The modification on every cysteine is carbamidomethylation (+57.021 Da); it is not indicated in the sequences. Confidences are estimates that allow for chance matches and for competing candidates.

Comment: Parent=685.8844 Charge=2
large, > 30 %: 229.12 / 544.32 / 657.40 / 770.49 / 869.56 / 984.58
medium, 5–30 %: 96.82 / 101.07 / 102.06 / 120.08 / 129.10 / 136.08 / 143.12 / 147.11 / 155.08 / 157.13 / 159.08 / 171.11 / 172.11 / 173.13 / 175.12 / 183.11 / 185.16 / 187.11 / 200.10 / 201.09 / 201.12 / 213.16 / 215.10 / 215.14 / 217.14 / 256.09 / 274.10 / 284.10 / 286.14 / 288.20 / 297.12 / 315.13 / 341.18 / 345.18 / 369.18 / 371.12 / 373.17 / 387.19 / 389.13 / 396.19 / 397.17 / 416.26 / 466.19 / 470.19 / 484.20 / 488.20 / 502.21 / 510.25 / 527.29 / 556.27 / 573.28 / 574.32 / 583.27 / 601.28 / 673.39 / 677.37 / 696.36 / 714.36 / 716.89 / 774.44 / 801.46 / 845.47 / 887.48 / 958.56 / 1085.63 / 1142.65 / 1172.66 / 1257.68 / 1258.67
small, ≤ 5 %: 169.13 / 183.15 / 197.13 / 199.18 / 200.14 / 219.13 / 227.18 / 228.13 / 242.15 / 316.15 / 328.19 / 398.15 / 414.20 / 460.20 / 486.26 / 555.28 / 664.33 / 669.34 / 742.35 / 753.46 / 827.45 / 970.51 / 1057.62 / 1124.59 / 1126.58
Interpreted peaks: {"y1 +R": 175.12, "y2 +L": 288.20, "y3 +Q": 416.26, "y4 +Q": 544.32, "y5 +L": 657.40, "y6 +L": 770.49, "y7 +V": 869.56, "y8 +D": 984.58, "y9 +T": 1085.63, "y10 +G": 1142.65, "y11 +D": 1257.68, "b2 +LD": 229.12, "b3 +G": 286.14, "b4 +T": 387.19, "b5 +D": 502.21, "b6 +V": 601.28, "b7 +L": 714.36, "b8 +L": 827.45, "y4-NH3": 527.29, "y6-NH3": 753.46, "b4-H2O": 369.18, "b5-H2O": 484.20, "b6-H2O": 583.27, "b7-H2O": 696.36, "a2": 201.12, "a6": 573.28, "p-NH3^2": 677.37, "int GT": 159.08, "int VL-CO": 185.16, "int DV-CO": 187.11, "int LL-CO": 199.18, "int VL": 213.16, "int DV": 215.10, "int LL": 227.18, "int LQ": 242.15, "int DGT": 274.10, "int TDV": 316.15, "int DVL": 328.19, "int GTDV": 373.17, "int DGTD": 389.13, "immonium Q": 101.07}
What it could be: {"LDGTDVLLQQLR": "99%"}
PTMs: none
Molecular formula: C59H103N17O20
Calculated monoisotopic mass: 1369.7565 Da
Matched intensity: 61%
Backbone bonds with an ion: 11 of 11
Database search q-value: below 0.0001
Neutral mass: 1369.754 Da
Stretches of unproven order: none
Likely interfering peptide: QADVLATVADQLK, 2+, precursor 686.38. Ions: y1 147.11, b2 200.10, b3 315.13, b4 414.20, y5 574.32, y6 673.39, y7 774.44, y8 845.47, y9 958.56, y10 1057.62, y11 1172.66

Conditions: Sample conditions: organism: Synechococcus; treatment: uninfected. Digestion enzyme: trypsin. Fragmentation by HCD; spectra measured on Q Exactive.